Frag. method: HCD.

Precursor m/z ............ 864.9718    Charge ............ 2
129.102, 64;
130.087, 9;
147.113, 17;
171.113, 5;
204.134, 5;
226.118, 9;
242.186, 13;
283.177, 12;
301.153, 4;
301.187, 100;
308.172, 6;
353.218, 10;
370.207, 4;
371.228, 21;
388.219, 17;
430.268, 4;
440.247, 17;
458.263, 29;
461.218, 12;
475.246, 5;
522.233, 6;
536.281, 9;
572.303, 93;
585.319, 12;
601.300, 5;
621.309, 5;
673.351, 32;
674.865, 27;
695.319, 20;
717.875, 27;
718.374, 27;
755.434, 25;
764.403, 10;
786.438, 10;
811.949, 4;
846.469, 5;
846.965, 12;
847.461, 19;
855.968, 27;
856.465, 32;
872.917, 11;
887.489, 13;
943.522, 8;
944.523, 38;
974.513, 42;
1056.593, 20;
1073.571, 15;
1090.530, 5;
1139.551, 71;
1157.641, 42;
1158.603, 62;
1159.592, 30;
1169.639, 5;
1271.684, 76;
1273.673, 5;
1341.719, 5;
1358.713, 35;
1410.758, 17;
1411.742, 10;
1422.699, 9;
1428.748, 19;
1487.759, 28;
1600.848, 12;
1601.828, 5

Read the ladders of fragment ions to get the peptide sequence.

Since the precursor at m/z 864.9718 has charge 2+, its neutral mass is 1727.929 Da.

y series, reading in from the C-terminus, initial value water plus a proton (19.018):
y1 147.113: +128.095 = K
y2 204.134: +57.021 = G
y3 301.187: +97.053 = P
y4 388.219: +87.032 = S
y5 475.246: +87.027 = S
y6 572.303: +97.057 = P
y7 673.351: +101.048 = T
y8 786.438: +113.087 = L/I
y9 887.489: +101.051 = T
y10 974.513: +87.024 = S
y11 1073.571: +99.058 = V
y13 1271.684: +198.113 = maybe P + T; order not shown
y14 1358.713: +87.029 = S
y15 1487.759: +129.046 = E
y16 1600.848: +113.089 = L/I
Intact peptide (MH+) less the final y ion: 128.09 = K

b ladder, starting at 1.007 for a proton, read from the N-terminus:
b2 242.186: +241.179 = maybe K + L/I; order not shown
b3 371.228: +129.042 = E
b4 458.263: +87.035 = S
b? 755.434: +297.171 = a stretch of undetermined residues
b? 1056.593: +301.159 = a stretch of undetermined residues
b? 1157.641: +101.048 = T
b? 1341.719: +184.078 = maybe P + S; order not shown
b? 1428.748: +87.029 = S
Last b ion to whole peptide (MH+, less water): 282.18 = a stretch of undetermined residues

Partial sequence: KLES<gap 198.113>VSTLTPSSPGK. Leu and Ile weigh the same, so both are written L.

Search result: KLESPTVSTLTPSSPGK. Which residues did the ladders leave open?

- PT: calculated 198.100, observed 198.113
The whole peptide comes to 1727.931 Da, against 1727.929 measured.

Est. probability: 0.99
Fragment matches: y_1-H2O 129.102, y_1-NH3 130.087, y_1 147.113, y_2 204.134, b_2 242.186, y_3-H2O 283.177, y_3 301.187, b_3-H2O 353.218, y_4-H2O 370.207, b_3 371.228, y_4 388.219, a_4 430.268, b_4-H2O 440.247, b_4 458.263, y_5 475.246, y_6 572.303, y_7 673.351, b_7 755.434, y_8 786.438, precursor-H2O++ 855.968, precursor-NH3++ 856.465, y_9 887.489, y_10 974.513, b_10 1056.593, y_11 1073.571, b_11 1157.641, y_13 1271.684, b_13 1341.719, y_14 1358.713, b_14-H2O 1410.758, b_14-NH3 1411.742, b_14 1428.748, y_15 1487.759, y_16 1600.848